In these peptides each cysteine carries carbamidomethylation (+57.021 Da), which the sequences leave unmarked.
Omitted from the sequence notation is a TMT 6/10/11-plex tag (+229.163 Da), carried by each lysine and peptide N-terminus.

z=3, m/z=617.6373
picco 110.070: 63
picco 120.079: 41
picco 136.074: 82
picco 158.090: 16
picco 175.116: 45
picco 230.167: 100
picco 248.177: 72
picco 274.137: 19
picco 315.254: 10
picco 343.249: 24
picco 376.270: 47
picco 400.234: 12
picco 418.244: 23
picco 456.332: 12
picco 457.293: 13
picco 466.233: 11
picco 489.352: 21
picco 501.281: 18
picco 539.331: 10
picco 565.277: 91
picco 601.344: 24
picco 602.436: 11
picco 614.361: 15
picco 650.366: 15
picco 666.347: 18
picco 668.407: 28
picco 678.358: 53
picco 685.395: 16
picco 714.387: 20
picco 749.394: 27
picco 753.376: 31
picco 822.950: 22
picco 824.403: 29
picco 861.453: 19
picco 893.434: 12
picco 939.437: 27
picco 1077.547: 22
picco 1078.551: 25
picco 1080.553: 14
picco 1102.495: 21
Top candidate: STM[+15.9949]LAYDASSIQYR
Est. probability: 0.99
Elemental formula: C77[13C]4H128N19[15N]O27S; Intensity explained: 53%; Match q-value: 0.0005; Organism: Mus musculus; Neutral mass: 1849.890 Da
Ions assigned: 136.074 imm. Y, 158.090 y1-NH3, 175.116 y1, 230.167 whole tag, 400.234 b2-H2O, 418.244 b2, 466.233 y3, 501.281 b3-CH4SO, 565.277 b3, 614.361 b4-CH4SO, 650.366 a4, 666.347 y5, 678.358 b4, 685.395 b5-CH4SO, 749.394 b5, 753.376 y6, 939.437 y8, 1102.495 y9

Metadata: The sample originates from Mus musculus. Sample details: run type: fraction series; material: striatum; mixed conditions: vehicle + L-dopa and sitagliptin + L-dopa; fraction: fraction 01. Protease for the digest: trypsin. Spectra were acquired by HCD fragmentation; the instrument was Orbitrap Exploris 240.